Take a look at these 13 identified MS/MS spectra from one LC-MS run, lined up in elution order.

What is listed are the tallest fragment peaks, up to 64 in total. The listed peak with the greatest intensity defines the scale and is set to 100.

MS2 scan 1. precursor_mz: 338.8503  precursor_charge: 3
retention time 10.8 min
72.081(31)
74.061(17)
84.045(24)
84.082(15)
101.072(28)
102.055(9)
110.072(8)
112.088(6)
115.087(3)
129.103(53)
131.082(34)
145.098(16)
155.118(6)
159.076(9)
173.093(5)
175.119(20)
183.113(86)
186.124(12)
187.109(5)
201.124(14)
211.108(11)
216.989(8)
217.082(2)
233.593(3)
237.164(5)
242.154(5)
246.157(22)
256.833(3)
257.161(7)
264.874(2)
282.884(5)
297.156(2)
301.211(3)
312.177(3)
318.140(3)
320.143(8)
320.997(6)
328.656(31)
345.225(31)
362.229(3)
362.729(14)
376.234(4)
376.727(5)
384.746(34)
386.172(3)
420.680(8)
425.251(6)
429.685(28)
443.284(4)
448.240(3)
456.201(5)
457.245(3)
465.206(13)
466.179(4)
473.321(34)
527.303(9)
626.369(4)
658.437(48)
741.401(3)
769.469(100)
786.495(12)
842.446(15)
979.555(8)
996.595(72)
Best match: TATDVSKHR (prob. 0.90)
Precursor error: +3.6 ppm
Fragment matches: {"immonium V": 72.081, "a1": 74.061, "immonium K-NH3": 84.082, "immonium H": 110.072, "immonium R-NH3": 112.088, "a2": 145.098, "b2": 173.093, "y1": 175.119, "y2": 312.177, "y8-H2O++": 448.240, "y8++": 457.245, "y4": 527.303, "y5": 626.369, "y6": 741.401, "y7": 842.446}
Probable co-eluting peptide: EVQGKKVAR [z=3] - y2 246.157, y3 345.225, y4 473.321, y6 658.437, y7 786.495

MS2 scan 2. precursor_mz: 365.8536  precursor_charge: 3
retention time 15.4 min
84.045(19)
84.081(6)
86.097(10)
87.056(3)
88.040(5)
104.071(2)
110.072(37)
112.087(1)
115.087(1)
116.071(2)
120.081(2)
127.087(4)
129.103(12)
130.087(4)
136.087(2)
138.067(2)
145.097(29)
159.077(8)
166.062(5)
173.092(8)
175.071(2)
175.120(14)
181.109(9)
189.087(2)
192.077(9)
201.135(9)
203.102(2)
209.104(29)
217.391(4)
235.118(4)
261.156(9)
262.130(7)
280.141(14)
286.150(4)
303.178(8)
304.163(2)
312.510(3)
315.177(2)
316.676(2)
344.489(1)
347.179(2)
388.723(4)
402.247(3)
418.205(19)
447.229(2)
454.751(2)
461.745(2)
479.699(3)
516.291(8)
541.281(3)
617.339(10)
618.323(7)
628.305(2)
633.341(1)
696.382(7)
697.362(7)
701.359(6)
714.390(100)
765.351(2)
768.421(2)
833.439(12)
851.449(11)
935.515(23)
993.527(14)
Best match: TTKM[Oxidation]SLNER (prob. 0.90)
Precursor error: -0.0 ppm
Fragment matches: {"immonium E-H2O": 84.045, "immonium K-NH3": 84.081, "immonium L/I": 86.097, "immonium N": 87.056, "immonium R-NH3": 112.087, "y1": 175.120, "b2": 203.102, "y2-H2O": 286.150, "y2": 304.163, "y3": 418.205, "y7++": 447.229, "y5": 618.323, "y6-CH4SO": 701.359, "y6": 765.351}

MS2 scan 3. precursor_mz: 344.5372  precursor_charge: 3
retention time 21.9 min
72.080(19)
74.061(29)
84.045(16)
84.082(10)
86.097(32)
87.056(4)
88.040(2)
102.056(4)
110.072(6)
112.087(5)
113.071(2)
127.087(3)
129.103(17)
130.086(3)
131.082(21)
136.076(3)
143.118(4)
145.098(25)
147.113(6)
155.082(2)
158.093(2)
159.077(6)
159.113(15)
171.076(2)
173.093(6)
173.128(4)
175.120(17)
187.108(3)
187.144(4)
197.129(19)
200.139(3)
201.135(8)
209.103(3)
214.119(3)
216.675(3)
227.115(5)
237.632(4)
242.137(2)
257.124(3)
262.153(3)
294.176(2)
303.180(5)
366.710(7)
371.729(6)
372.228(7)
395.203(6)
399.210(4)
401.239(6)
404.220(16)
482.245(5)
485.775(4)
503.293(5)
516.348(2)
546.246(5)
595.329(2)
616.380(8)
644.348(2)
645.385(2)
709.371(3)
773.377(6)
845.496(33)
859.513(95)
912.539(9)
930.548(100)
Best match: TASRLVTQR (prob. 0.99)
Precursor error: +1.4 ppm
Fragment matches: {"immonium V": 72.080, "a1": 74.061, "immonium Q-NH3": 84.045, "immonium L/I": 86.097, "immonium R-NH3": 112.087, "int(AS-CO)": 131.082, "a2": 145.098, "b2-H2O": 155.082, "y1-NH3": 158.093, "int(AS)": 159.077, "b2": 173.093, "y1": 175.120, "y2": 303.180, "y3": 404.220, "y4": 503.293, "y5": 616.380, "y7": 859.513, "y8-H2O": 912.539, "y8": 930.548}

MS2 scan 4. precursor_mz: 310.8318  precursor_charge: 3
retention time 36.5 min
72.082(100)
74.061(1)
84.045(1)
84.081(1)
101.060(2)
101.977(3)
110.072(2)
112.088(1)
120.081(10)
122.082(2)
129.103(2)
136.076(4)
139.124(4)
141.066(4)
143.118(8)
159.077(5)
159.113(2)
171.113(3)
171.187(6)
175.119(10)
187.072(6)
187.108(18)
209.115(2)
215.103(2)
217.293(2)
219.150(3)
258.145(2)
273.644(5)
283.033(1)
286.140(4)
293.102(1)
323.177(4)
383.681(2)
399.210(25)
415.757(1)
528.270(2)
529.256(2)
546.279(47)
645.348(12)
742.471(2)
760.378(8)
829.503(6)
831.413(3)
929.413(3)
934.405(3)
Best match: VADVFSHR (prob. 0.99)
Precursor error: +1.8 ppm
Fragment matches: {"immonium V": 72.082, "immonium H": 110.072, "immonium R-NH3": 112.088, "immonium F": 120.081, "a2": 143.118, "int(AD-CO)": 159.077, "b2": 171.113, "y1": 175.119, "int(AD)": 187.072, "int(DV-CO)": 187.108, "int(DV)": 215.103, "a3": 258.145, "y4++": 273.644, "b3": 286.140, "y5++": 323.177, "y3": 399.210, "y4-H2O": 528.270, "y4-NH3": 529.256, "y4": 546.279, "y5": 645.348, "y6": 760.378, "y7": 831.413}

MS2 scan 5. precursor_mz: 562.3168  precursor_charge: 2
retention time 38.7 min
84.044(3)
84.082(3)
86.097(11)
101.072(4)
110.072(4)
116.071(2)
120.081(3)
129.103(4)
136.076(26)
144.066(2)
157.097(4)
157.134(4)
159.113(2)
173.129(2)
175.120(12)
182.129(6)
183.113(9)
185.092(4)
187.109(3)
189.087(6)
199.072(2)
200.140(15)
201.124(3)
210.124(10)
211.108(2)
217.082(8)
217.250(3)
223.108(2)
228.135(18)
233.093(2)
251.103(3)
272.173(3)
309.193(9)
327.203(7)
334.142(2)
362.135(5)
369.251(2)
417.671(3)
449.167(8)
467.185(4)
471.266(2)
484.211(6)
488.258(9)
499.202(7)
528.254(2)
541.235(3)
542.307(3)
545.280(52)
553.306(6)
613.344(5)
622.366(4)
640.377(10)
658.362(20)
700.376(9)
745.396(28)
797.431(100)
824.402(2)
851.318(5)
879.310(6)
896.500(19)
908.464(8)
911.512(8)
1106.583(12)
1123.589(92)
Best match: QVVPSAAQAPR (prob. 0.99)
Precursor error: +4.0 ppm
Fragment matches: {"immonium Q-NH3": 84.044, "a1": 101.072, "y1": 175.120, "a2": 200.140, "b2-H2O": 210.124, "b2-NH3": 211.108, "b2": 228.135, "y2": 272.173, "b3-H2O": 309.193, "b3": 327.203, "y4": 471.266, "y5": 542.307, "parent-H2O++": 553.306, "y6": 613.344, "y7": 700.376, "y8": 797.431, "y9": 896.500}
Probable co-eluting peptide: DTYSLGGGGAAR [z=2] - b2 217.082, y6 488.258, y7 545.280, y8 658.362, y9 745.396, y10 908.464

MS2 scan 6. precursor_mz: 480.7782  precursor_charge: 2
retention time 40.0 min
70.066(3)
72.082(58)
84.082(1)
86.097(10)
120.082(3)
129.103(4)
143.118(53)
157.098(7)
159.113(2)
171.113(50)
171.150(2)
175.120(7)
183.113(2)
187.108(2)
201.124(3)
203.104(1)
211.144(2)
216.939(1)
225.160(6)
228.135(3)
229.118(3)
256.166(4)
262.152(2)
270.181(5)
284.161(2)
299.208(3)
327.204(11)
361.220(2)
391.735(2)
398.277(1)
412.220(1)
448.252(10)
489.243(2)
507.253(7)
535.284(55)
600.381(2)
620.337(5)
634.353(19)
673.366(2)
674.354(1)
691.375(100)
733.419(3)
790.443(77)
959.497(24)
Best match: AVVGVSSVSR (prob. 0.99)
Precursor error: +1.9 ppm
Fragment matches: {"immonium V": 72.082, "int(VG-CO)": 129.103, "a2": 143.118, "int(VG)": 157.098, "int(VS-CO)": 159.113, "b2": 171.113, "y1": 175.120, "int(VS)": 187.108, "int(VVG)": 256.166, "y2": 262.152, "b3": 270.181, "a4": 299.208, "b4": 327.204, "y3": 361.220, "y4": 448.252, "y5": 535.284, "y6": 634.353, "y7-H2O": 673.366, "y7-NH3": 674.354, "y7": 691.375, "y8": 790.443}

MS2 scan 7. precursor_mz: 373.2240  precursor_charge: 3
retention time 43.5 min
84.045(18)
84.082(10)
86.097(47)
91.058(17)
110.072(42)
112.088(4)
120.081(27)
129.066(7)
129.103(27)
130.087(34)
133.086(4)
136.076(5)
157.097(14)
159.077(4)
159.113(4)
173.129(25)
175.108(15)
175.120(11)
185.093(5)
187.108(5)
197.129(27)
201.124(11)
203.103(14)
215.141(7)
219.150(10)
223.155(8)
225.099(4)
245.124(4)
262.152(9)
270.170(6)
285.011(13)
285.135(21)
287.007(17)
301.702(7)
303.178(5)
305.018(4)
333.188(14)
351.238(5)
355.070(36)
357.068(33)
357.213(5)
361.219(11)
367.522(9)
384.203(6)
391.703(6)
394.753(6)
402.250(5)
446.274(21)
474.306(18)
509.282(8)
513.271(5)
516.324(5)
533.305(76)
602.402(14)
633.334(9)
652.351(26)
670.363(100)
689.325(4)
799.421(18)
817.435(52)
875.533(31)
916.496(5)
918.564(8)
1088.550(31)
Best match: EISSVKLVSR (prob. 0.99)
Precursor error: -0.1 ppm
Fragment matches: {"immonium E-H2O": 84.045, "immonium K-NH3": 84.082, "immonium L/I": 86.097, "immonium R-NH3": 112.088, "y1": 175.120, "a2": 215.141, "y2-NH3": 245.124, "y2": 262.152, "y5++": 301.702, "y6++": 351.238, "y3": 361.219, "y7++": 394.753, "y4": 474.306, "y5": 602.402, "y8": 875.533}
Probable co-eluting peptide: TTVFHSLASR [z=3] - b2 203.103, y3 333.188, y4 446.274, y5 533.305, y6 670.363, y7 817.435

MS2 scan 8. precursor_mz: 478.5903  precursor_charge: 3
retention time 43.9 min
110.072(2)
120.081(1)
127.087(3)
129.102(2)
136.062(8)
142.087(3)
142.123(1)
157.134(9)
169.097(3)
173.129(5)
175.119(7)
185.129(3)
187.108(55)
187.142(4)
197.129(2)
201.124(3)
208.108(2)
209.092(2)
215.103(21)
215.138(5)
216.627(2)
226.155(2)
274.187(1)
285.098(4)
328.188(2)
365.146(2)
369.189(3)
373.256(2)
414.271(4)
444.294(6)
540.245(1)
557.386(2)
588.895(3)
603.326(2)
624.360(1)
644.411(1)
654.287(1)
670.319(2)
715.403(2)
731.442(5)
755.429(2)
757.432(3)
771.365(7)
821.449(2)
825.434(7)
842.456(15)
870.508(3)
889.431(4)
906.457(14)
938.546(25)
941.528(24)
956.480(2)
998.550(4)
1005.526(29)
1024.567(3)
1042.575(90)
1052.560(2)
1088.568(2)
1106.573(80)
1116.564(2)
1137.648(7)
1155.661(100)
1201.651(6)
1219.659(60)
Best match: DVITVSNGGRIM[Oxidation]R (prob. 0.90)
Precursor error: +2.4 ppm
Fragment matches: {"int(TV-CO)": 173.129, "y1": 175.119, "a2": 187.108, "int(IT-H2O)": 197.129, "int(TV)": 201.124, "b2": 215.103, "int(IT)": 215.138, "b3": 328.188, "y7-CH4SO": 755.429, "y8-CH4SO": 842.456, "y8-NH3": 889.431, "y8": 906.457, "y9-CH4SO": 941.528, "y9": 1005.526, "y10-CH4SO": 1042.575, "y10-H2O": 1088.568, "y10": 1106.573, "y11-CH4SO": 1155.661, "y11-H2O": 1201.651, "y11": 1219.659}

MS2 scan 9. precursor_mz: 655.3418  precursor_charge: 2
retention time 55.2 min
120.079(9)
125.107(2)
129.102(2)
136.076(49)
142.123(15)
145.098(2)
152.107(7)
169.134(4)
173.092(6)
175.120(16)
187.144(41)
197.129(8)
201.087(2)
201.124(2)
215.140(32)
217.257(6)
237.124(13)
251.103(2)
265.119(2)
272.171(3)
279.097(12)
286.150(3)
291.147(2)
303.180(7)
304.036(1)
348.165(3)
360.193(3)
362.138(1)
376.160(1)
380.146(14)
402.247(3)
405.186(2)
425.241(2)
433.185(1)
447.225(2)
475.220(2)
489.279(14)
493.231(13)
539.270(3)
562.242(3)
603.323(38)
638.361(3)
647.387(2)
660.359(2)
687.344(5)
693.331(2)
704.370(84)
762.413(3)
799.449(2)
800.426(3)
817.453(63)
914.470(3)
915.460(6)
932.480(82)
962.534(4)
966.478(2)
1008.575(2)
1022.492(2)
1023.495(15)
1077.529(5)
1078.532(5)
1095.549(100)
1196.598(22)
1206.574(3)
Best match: LTYDLTNSVQR (prob. 0.99)
Precursor error: +1.3 ppm
Fragment matches: {"immonium Y": 136.076, "y1": 175.120, "a2": 187.144, "b2-H2O": 197.129, "b2": 215.140, "int(TY-CO)": 237.124, "int(YD-CO)": 251.103, "int(TY)": 265.119, "int(YD)": 279.097, "y2-NH3": 286.150, "y2": 303.180, "b3-H2O": 360.193, "int(TYD-H2O)": 362.138, "int(TYD)": 380.146, "y3": 402.247, "b4-H2O": 475.220, "y4": 489.279, "b4": 493.231, "y9-H2O++": 539.270, "y5": 603.323, "y6-NH3": 687.344, "y6": 704.370, "y7-H2O": 799.449, "y7-NH3": 800.426, "y7": 817.453, "y8-H2O": 914.470, "y8-NH3": 915.460, "y8": 932.480, "y9-H2O": 1077.529, "y9-H2O isotope": 1078.532, "y9": 1095.549, "y10": 1196.598}

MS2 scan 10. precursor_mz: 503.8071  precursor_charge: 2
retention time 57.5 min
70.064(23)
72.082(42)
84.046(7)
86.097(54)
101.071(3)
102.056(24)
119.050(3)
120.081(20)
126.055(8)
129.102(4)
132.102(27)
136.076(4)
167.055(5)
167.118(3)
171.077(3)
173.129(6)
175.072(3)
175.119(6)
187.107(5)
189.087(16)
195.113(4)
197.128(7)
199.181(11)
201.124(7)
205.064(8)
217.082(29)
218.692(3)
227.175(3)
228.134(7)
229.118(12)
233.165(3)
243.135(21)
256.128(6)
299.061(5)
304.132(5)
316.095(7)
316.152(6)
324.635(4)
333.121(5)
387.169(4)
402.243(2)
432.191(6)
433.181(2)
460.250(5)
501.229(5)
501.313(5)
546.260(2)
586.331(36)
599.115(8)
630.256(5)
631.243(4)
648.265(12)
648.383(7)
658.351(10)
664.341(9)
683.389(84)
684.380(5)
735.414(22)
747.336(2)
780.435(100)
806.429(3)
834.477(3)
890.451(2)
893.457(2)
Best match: LIPPPLSNR (prob. 0.90)
Precursor error: +2.5 ppm
Fragment matches: {"immonium P": 70.064, "immonium L/I": 86.097, "int(PP-CO)": 167.118, "int(LS-CO)": 173.129, "y1": 175.119, "int(PP)": 195.113, "a2": 199.181, "int(LS)": 201.124, "b2": 227.175, "y5": 586.331, "y6": 683.389, "y7": 780.435}

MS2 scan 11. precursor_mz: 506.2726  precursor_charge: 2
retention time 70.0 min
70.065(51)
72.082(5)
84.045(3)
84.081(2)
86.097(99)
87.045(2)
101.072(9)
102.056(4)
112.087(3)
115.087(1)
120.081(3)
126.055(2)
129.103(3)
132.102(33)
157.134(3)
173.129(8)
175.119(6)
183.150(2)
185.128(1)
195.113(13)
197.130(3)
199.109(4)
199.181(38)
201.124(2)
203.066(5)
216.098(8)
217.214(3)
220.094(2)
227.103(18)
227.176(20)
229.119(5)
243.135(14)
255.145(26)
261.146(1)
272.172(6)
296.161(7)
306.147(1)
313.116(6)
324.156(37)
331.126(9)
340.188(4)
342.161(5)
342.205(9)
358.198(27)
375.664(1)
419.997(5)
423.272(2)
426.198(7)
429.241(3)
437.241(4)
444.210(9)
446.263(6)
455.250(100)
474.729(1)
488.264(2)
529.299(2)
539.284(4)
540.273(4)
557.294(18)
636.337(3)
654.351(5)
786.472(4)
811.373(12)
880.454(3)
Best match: DLSQLPPEL (prob. 0.99)
Precursor error: +2.2 ppm
Fragment matches: {"immonium P": 70.065, "immonium E-H2O": 84.045, "immonium L/I": 86.097, "immonium Q": 101.072, "immonium E": 102.056, "y1": 132.102, "int(PP)": 195.113, "int(PE-CO)": 199.109, "a2": 201.124, "int(SQ)": 216.098, "int(PE)": 227.103, "b2": 229.119, "y2-H2O": 243.135, "y2": 261.146, "int(PPE-H2O)": 306.147, "int(PPE)": 324.156, "y3-H2O": 340.188, "y3": 358.198, "b4-H2O": 426.198, "y4-H2O": 437.241, "b4": 444.210, "y4": 455.250, "a5": 529.299, "b5-H2O": 539.284, "b5-NH3": 540.273, "b5": 557.294, "b6-H2O": 636.337, "b6": 654.351, "b8": 880.454}

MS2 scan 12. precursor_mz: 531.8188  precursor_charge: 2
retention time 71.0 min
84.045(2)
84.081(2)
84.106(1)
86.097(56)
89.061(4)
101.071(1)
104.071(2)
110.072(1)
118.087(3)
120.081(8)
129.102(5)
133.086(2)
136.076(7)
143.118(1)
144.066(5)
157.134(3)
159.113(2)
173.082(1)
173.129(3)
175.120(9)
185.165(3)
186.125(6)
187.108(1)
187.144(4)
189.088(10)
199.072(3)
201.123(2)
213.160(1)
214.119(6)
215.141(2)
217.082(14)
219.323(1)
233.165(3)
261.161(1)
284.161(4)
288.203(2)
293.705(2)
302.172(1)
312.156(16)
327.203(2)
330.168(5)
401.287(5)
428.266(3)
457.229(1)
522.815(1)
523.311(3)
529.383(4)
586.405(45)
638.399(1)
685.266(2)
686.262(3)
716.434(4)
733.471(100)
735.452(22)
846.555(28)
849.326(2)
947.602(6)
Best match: DTIFGKIIR (prob. 0.99)
Precursor error: -0.3 ppm
Fragment matches: {"immonium K-NH3": 84.081, "immonium L/I": 86.097, "immonium F": 120.081, "y1": 175.120, "int(GK)": 186.125, "int(TI-CO)": 187.144, "a2": 189.088, "b2-H2O": 199.072, "int(TI)": 215.141, "b2": 217.082, "int(IF-CO)": 233.165, "int(IF)": 261.161, "y2": 288.203, "y5++": 293.705, "a3": 302.172, "b3-H2O": 312.156, "b3": 330.168, "y3": 401.287, "parent-H2O++": 522.815, "parent-NH3++": 523.311, "y4": 529.383, "y5": 586.405, "y6": 733.471, "y7": 846.555, "y8": 947.602}

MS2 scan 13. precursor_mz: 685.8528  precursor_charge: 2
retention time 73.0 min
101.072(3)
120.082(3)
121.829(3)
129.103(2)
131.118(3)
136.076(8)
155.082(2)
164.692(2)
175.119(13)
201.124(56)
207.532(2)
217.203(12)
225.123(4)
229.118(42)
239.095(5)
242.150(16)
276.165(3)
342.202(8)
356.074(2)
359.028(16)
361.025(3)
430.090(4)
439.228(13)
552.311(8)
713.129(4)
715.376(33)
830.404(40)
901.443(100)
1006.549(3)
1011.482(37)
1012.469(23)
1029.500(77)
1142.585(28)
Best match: DIIQADYLYTR (prob. 0.99)
Precursor error: +2.4 ppm
Fragment matches: {"immonium Q": 101.072, "immonium Y": 136.076, "y1": 175.119, "a2": 201.124, "b2": 229.118, "int(IQ)": 242.150, "y2": 276.165, "b3": 342.202, "y3": 439.228, "y4": 552.311, "y5": 715.376, "y6": 830.404, "y7": 901.443, "y8-H2O": 1011.482, "y8-NH3": 1012.469, "y8": 1029.500, "y9": 1142.585}

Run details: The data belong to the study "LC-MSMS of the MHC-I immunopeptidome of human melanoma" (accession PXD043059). The material is from Homo sapiens. Sample details: extract: MHC class I immunoprecipitated peptides. There was no protease digestion in this experiment. Spectrometer: orbitrap.